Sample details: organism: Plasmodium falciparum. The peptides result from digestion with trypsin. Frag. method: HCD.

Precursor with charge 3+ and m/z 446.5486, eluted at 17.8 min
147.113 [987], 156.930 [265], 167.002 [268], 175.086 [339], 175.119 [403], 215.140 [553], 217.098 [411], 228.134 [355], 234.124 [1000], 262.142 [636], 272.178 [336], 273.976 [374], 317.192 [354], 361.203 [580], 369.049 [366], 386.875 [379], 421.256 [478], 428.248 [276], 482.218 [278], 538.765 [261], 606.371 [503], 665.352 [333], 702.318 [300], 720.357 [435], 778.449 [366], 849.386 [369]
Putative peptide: NFINETNKDDK
Match probability: 99%
Modified residues: none; Chemical formula: C56H88N16O22; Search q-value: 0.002
What each peak is: 147.113 = y1 | 234.124 = a2 | 262.142 = y2 | 482.218 = y8(2+) | 538.765 = b9(2+) | 702.318 = b6-NH3 | 720.357 = y6 | 849.386 = y7